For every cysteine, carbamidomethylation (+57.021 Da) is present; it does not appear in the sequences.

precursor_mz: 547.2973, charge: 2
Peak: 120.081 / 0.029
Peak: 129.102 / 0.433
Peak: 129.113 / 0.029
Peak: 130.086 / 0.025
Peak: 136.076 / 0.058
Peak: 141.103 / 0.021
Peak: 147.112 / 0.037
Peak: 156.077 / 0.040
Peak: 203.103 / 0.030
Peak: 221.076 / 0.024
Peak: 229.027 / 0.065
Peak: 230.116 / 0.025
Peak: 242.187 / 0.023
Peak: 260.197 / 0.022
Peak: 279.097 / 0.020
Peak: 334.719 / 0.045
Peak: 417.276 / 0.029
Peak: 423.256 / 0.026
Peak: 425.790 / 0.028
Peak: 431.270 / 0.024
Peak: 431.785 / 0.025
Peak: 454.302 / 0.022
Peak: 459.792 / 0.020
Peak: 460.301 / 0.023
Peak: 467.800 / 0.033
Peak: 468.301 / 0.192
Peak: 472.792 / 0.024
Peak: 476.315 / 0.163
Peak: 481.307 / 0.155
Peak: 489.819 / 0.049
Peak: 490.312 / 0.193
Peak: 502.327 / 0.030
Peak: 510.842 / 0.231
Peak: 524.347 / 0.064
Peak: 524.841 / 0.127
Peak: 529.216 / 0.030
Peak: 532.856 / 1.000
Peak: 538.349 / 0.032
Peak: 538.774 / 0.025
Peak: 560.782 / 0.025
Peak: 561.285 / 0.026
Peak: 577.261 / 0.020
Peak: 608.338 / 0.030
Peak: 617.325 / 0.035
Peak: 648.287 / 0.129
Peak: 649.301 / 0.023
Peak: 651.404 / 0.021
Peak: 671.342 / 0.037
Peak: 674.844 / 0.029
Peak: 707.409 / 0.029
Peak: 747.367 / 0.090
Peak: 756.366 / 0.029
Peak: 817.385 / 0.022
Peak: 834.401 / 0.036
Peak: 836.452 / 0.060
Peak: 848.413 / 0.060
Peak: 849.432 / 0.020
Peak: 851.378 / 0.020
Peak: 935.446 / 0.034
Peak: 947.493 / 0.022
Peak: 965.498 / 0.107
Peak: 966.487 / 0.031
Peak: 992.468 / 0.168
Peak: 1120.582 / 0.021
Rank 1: KEEVGQYLK, probability 0.90
Chemical formula: C49H80N12O16
Calculated mass: 1092.5815 Da
Backbone bonds with an ion: 7 of 8
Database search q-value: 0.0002
Species: Homo sapiens
Peak labels: y1-H2O (129.102), y1-NH3 (130.086), Y immonium (136.076), y1 (147.112), y2-H2O (242.187), y2 (260.197), y3 (423.256), p-NH3²⁺ (538.774), y5 (608.338), b6 (671.342), y6 (707.409), b7-NH3 (817.385), b7 (834.401), y7 (836.452), b8 (947.493), y8 (965.498)
Likely interfering peptide: KYDLKGSTVAREASD [z=3] - y2 (221.076), y5 (577.261), y7 (747.367), y8 (848.413), y9 (935.446), y10 (992.468)

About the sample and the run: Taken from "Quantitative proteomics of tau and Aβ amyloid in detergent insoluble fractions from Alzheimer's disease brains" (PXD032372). The sample comes from Homo sapiens. The sample: material: frontal cortex; clinical group: Alzheimer's disease. The peptides come from proteins digested with Lys-N. Fragmentation by HCD; spectra measured on Orbitrap Eclipse.